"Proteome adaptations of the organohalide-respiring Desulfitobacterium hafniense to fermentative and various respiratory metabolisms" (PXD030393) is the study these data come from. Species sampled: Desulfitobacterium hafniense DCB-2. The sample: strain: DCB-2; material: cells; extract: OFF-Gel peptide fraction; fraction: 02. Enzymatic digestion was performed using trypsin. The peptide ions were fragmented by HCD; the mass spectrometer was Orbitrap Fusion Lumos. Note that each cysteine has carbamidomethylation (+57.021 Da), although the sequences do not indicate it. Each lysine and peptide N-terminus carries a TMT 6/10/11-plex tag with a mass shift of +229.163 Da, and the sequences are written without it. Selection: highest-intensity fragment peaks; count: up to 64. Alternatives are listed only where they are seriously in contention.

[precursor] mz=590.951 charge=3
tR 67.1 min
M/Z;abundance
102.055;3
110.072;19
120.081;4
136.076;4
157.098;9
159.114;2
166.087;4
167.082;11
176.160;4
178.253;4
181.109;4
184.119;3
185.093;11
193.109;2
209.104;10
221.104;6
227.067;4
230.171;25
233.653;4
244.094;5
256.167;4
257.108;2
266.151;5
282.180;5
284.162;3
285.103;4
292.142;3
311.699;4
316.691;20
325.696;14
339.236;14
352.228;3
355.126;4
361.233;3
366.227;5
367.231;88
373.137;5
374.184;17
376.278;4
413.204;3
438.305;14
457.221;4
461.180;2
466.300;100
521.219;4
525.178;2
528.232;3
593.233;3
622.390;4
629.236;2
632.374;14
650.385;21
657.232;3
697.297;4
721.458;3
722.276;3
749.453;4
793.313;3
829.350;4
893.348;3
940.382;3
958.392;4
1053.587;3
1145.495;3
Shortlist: {"HVPSVEDQEM[+15.9949]HAF": 0.98}
Molecular formula: C74[13C]4H116N19[15N]O25S; Monoisotopic mass: 1769.8246 Da; Bonds covered: 9 of 12; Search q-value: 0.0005; Protein's organism: Desulfitobacterium hafniense; Observed mass: 1769.831 Da
Assigned peaks:
- 102.06: Imm-E
- 110.07: Imm-H
- 120.08: Imm-F
- 157.10: internal-PS-CO
- 166.09: y1
- 167.08: internal-PS-H2O
- 181.11: internal-HA-CO
- 184.12: b1 2+
- 185.09: internal-PS
- 209.10: internal-HA
- 230.17: intact tag
- 233.65: b2 2+
- 244.09: internal-DQ
- 257.11: internal-M[+15.9949]H-CO
- 266.15: internal-VPS-H2O
- 282.18: b3 2+
- 284.16: internal-VPS
- 285.10: internal-M[+15.9949]H
- 316.69: b4-H2O 2+
- 325.70: b4 2+
- 339.24: a1
- 355.13: internal-EDQ-H2O
- 366.23: b5-H2O 2+
- 367.23: b1
- 373.14: internal-EDQ
- 374.18: y3
- 413.20: internal-PSVE
- 438.31: a2
- 457.22: y4-CH4SO
- 466.30: b2
- 521.22: y4
- 528.23: internal-PSVED
- 622.39: a4
- 632.37: b4-H2O
- 650.39: b4
- 721.46: a5
- 749.45: b5
- 829.35: y7-CH4SO
- 893.35: y7
- 958.39: y8-CH4SO